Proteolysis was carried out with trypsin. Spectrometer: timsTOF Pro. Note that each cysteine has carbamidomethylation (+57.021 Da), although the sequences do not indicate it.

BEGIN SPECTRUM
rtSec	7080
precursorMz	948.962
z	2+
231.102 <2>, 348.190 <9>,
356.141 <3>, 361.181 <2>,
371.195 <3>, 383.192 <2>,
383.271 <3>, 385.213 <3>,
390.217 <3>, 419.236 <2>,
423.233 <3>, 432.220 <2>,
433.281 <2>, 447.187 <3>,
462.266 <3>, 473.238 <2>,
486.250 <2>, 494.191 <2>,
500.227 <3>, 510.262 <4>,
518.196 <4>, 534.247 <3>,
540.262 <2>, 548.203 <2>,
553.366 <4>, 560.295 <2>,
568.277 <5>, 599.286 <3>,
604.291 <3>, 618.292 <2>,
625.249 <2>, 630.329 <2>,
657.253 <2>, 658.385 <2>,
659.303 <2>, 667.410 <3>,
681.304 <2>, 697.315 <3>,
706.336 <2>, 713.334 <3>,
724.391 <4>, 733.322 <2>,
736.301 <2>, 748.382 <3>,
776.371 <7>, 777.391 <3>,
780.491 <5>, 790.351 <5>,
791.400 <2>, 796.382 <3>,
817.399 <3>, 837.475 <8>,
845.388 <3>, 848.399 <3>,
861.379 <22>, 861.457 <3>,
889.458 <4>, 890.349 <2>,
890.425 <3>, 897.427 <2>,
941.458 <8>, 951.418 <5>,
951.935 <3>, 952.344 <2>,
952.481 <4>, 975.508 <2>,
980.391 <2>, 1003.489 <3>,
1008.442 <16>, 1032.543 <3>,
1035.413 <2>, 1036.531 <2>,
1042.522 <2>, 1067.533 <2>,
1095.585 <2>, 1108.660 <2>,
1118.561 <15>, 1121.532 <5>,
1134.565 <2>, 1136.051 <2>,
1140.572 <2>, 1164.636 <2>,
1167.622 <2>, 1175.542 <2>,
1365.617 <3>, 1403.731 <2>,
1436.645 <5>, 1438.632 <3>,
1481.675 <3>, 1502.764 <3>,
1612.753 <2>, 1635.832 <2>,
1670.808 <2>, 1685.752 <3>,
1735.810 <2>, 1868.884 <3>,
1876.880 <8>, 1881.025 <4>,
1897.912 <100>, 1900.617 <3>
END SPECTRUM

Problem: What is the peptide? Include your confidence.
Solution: YLAIADELFGADWADAR 0.99

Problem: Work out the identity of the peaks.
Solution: b3 = 348.19; y3 = 361.18; y4 = 432.22; y5 = 618.29; y6 = 733.32; a7 = 748.38; b7 = 776.37; y8 = 861.38; b8 = 889.46; y9 = 1008.44; b9 = 1036.53; y10 = 1121.53; y12 = 1365.62; y13 = 1436.65

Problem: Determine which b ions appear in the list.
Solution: b3, b7, b8 and b9.

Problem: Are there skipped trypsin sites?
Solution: No missed cleavages.

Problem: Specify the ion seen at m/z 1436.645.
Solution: The identity of the m/z 1436.645 peak is y13: the last 13 residues (ADELFGADWADAR), charge 1+.